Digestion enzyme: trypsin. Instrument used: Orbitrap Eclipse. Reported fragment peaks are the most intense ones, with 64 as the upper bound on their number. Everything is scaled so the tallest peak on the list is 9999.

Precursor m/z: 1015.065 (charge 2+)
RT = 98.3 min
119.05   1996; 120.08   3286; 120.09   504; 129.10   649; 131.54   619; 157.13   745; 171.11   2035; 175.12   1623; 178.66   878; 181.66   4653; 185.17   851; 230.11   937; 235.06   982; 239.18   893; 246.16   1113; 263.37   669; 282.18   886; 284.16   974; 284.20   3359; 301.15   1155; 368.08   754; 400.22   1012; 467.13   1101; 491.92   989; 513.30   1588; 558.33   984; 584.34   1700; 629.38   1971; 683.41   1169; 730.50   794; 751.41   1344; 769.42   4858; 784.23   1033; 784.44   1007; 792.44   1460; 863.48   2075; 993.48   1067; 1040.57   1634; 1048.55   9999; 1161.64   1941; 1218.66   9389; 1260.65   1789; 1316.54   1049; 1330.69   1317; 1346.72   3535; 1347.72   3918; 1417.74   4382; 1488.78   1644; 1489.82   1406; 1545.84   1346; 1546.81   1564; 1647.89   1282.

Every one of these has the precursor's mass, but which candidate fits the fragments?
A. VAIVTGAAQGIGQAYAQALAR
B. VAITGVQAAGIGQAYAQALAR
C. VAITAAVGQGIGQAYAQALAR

Which one? A, VAIVTGAAQGIGQAYAQALAR. Compare the matched b and y ions: 15 for A, 12 for B and 13 for C.

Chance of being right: 0.99
Assignments:
- 175.12: y1
- 246.16: y2
- 558.33: y5
- 629.38: y6
- 792.44: y7
- 863.48: y8
- 1048.55: y10
- 1161.64: y11
- 1218.66: y12
- 1346.72: y13
- 1417.74: y14
- 1488.78: y15
- 171.11: b2
- 284.20: b3
- 683.41: b8
- 230.11: internal TGA
- 301.15: internal TGAA
- 1347.72: y13+i